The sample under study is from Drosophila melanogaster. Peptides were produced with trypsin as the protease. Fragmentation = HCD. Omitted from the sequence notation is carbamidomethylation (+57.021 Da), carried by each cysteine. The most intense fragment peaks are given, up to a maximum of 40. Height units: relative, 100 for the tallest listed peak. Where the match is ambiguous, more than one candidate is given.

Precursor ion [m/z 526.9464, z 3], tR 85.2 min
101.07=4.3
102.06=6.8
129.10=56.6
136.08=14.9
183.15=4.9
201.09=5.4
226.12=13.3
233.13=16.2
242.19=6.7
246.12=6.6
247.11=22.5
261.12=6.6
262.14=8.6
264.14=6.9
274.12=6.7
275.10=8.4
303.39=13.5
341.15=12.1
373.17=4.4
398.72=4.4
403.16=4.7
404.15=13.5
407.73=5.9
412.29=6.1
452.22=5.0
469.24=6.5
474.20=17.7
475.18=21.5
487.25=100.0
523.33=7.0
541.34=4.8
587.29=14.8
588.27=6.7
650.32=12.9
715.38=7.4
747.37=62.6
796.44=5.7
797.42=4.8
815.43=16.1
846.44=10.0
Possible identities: {"QYEALKVPYPQDK": "fairly high, 90%"}
PTMs: none
Precursor mass error: +5.3 ppm
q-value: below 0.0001
Measured neutral mass: 1577.817 Da
Assigned peaks:
487.25  y4
747.37  y6
129.10  y1-18
475.18  b4-17
474.20  b4-18
233.13  PY-28 internal
815.43  b7-17
136.08  Y immonium
587.29  b5-18
404.15  b3-17
226.12  PQ internal
650.32  y5
341.15  PQD internal
846.44  y7
262.14  y2
275.10  b2-17
715.38  b6-18
264.14  a2
102.06  E immonium
274.12  b2-18
588.27  b5-17
242.19  LK internal
261.12  PY internal
469.24  y4-18
412.29  ALKV internal
407.73  b7-18^2
201.09  EA internal
403.16  b3-18
373.17  y3-17
101.07  a1